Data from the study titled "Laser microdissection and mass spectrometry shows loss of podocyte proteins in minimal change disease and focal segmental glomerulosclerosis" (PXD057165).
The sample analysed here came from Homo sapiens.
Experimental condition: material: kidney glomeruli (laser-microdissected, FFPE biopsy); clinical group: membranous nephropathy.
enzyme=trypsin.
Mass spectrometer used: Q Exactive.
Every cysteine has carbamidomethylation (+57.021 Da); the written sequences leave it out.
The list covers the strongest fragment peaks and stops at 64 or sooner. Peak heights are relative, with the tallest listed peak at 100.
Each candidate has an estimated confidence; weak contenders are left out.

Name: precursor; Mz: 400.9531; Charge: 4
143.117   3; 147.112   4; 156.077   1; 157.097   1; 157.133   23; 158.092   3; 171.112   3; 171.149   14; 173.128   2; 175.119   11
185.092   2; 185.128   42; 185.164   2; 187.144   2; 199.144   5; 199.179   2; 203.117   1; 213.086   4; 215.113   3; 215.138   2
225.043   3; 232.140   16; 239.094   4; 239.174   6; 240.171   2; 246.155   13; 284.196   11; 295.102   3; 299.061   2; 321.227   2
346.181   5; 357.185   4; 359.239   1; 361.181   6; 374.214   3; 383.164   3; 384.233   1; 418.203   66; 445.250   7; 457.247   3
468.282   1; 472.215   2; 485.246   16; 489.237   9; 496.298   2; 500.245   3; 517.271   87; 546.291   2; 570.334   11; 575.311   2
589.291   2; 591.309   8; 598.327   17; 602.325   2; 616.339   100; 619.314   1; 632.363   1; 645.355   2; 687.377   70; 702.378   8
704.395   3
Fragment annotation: y1-NH3 = 158.092; y1 = 175.119; b2 = 240.171; y2 = 246.155; b3-H2O = 321.227; y3 = 359.239; b4 = 468.282; y4 = 496.298
Putative IDs:
#1 K(me)PVEEYANCHLAR [0.40]
Observed mass: 1599.783 Da